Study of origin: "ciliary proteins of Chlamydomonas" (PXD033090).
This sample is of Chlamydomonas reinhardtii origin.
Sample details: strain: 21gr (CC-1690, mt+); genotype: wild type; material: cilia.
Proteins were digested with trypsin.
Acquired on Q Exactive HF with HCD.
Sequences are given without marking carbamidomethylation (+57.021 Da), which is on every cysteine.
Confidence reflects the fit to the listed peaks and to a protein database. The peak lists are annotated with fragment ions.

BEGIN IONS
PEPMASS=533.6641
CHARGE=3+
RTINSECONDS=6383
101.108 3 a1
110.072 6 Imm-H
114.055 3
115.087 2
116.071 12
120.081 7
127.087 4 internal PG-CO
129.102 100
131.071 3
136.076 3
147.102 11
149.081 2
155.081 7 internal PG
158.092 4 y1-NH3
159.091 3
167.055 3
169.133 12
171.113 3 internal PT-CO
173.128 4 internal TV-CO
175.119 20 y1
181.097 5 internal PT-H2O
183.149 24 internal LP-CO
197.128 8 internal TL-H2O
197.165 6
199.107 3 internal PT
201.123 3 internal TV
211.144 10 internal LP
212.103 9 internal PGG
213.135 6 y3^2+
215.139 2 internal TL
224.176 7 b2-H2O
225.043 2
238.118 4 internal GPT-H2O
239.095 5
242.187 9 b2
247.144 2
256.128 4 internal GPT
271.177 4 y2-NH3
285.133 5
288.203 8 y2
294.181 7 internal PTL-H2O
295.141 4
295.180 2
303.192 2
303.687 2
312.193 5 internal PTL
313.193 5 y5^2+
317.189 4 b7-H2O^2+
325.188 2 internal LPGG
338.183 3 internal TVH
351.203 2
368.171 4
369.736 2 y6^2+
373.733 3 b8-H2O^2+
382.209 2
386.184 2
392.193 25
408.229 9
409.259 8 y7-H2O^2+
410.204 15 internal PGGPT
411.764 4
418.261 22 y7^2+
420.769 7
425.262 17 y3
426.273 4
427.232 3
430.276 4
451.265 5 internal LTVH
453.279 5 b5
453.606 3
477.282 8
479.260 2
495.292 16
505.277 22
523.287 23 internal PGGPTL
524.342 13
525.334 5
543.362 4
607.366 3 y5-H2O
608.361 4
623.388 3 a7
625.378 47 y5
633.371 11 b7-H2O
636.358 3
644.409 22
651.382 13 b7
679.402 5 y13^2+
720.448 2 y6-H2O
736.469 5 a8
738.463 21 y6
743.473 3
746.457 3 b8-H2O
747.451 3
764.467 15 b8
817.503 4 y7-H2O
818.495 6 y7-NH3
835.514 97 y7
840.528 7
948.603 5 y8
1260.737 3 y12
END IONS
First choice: KLPGGPTLPLTVHLR, 99%
PTMs: none
Theoretical neutral mass: 1597.9668 Da
Mass error: +2.3 ppm
Bond coverage: 10 of 14
Observed mass: 1597.970 Da